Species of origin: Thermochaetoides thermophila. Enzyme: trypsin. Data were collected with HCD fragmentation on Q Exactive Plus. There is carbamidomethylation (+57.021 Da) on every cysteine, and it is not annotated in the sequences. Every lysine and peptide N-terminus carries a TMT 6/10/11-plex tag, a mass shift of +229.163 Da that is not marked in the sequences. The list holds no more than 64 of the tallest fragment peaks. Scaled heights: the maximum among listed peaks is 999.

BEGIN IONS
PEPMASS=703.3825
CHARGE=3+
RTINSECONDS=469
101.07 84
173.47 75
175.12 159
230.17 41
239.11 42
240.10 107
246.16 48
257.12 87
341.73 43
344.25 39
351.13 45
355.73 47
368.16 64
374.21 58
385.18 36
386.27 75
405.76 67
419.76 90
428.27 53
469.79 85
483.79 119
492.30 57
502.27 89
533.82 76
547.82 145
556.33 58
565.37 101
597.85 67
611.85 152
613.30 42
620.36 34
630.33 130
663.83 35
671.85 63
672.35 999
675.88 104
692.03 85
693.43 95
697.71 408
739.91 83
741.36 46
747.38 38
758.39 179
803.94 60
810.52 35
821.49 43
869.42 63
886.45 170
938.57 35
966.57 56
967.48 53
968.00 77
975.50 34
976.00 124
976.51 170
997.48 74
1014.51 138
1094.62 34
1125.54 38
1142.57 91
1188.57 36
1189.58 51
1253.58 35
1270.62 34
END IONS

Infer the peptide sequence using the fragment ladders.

The precursor ion at m/z 703.3825 carries charge 3+, so its neutral mass is 2107.126 Da.

y ions: C-terminus first, starting mass water plus a proton (19.018):
y1 175.12: +156.10 = R
y2 246.16: +71.04 = A
y3 374.21: +128.05 = Q
y4 502.27: +128.06 = Q
y5 630.33: +128.06 = Q
y6 758.39: +128.06 = Q
y7 886.45: +128.06 = Q
y8 1014.51: +128.06 = Q
y9 1142.57: +128.06 = Q
y10 1270.62: +128.05 = Q
Step from the final y ion to the whole peptide (MH+): 837.51 = residues left unassigned

b-ion series, N-terminus onward, starting at 1.007 (a proton):
b1 386.27: +385.26 = R with the terminal +229.16
b? 966.57: +580.30 = residues left unassigned
b? 1094.62: +128.05 = Q

From b 386.27, y 1270.62 and the neutral mass: 452.25 = residues left unassigned

Partial sequence: R(452.25 Da)QQQQQQQQAR.

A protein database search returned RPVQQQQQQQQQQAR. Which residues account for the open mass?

452.25: PVQQ, 452.238 by calculation
Peptide mass: 2107.120 Da (calculated).

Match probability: 0.99
Identified fragments: y1 = 175.12; y2 = 246.16; y3 = 374.21; y4 = 502.27; y5 = 630.33; y6 = 758.39; y7 = 886.45; y8 = 1014.51; y9 = 1142.57; y10 = 1270.62; b1 = 386.27; b4²⁺ = 355.73; b5²⁺ = 419.76; b6 = 966.57; b6²⁺ = 483.79; b7 = 1094.62; b7²⁺ = 547.82; b8²⁺ = 611.85; b9²⁺ = 675.88; b10²⁺ = 739.91; b11²⁺ = 803.94; y5-NH3 = 613.30; y6-NH3 = 741.36; y7-NH3 = 869.42; y8-NH3 = 997.48; y9-NH3 = 1125.54; b3-NH3 = 565.37; b4-NH3 = 693.43; b5-NH3 = 821.49; a6 = 938.57; p-NH3³⁺ = 697.71; int QQ = 257.12; int QQQ = 385.18; imm Q = 101.07; whole tag = 230.17